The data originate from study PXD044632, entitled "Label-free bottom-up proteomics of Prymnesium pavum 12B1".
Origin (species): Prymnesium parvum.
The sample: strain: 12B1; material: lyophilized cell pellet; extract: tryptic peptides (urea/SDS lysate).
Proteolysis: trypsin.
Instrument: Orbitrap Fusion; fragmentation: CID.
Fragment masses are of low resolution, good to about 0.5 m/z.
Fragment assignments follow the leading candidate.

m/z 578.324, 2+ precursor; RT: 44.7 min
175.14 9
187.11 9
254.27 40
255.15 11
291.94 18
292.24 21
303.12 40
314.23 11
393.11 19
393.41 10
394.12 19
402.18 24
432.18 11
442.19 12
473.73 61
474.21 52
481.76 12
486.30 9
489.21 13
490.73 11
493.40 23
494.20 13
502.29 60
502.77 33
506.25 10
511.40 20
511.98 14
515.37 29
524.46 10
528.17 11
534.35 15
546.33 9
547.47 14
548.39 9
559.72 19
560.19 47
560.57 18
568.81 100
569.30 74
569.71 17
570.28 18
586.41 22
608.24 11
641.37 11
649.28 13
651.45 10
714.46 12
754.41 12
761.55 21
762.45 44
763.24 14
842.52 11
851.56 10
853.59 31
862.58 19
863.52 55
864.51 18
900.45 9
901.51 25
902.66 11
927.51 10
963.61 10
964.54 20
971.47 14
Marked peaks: 175.14 is y_1 | 303.12 is y_3 | 314.23 is b_3 | 402.18 is y_4 | 442.19 is b_4 | 486.30 is y_9++ | 515.37 is y_5 | 569.30 is p-H2O++ | 586.41 is y_6 | 641.37 is b_6 | 714.46 is y_7 | 754.41 is b_7 | 842.52 is y_8 | 853.59 is b_8 | 963.61 is b_10-H2O | 964.54 is b_10-NH3 | 971.47 is y_9
Candidate sequences:
#1 LAEQQALVGAR: 99%
Chemical formula: C49H86N16O16 | Theoretical neutral mass: 1154.6408 Da | Matched intensity: 25% | Bond coverage: 8 of 10 | Taxon: Prymnesium parvum | Measured neutral mass: 1154.633 Da | Residues whose order the peaks leave open: L1-A2, G9-A10